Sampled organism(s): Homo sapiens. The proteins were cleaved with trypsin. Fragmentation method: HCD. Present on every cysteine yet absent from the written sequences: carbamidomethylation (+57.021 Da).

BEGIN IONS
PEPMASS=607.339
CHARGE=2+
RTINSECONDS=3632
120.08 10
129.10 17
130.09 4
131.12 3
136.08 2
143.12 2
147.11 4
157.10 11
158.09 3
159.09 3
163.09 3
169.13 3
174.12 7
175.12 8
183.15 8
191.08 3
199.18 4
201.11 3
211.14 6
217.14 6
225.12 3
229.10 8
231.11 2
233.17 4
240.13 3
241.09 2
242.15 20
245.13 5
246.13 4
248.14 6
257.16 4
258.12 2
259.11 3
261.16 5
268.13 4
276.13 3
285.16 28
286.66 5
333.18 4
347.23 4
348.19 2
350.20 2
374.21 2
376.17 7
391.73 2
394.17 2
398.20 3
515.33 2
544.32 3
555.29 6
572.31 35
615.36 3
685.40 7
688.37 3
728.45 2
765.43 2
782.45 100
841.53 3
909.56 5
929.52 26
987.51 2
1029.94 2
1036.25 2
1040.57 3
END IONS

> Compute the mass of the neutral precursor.
Neutral mass = 2 × (m/z − 1.00728) = 1212.663 Da.

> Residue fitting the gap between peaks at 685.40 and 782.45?
A residue mass of 97.05, that of proline (P), matches the observed gap of 97.05.

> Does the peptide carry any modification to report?
Yes. Reportable: carbamylation on the N-terminus.

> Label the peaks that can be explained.
ion	m/z
y1 +R	175.12
y3 +AQ	374.21
y5 +PT	572.31
y5++	286.66
y6 +L	685.40
y7 +P	782.45
y7++	391.73
y8 +F	929.52
b1 +(+43.01)-L	157.10
b2 +Q	285.16
y1-NH3	158.09
y5-NH3	555.29
y7-NH3	765.43
b2-NH3	268.13
a1	129.10
a2	257.16
int PL-CO	183.15
int PL	211.14
int FP	245.13
int QF-CO	248.14
int QF	276.13
int PTAQ	398.20
Imm-F	120.08

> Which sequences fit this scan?
(+43.01)-LQFPLPTAQR
Match confidence: very high, 99%

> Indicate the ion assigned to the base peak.
mz=782.45; ion=y7; description=the last 7 residues (PLPTAQR), charge 1+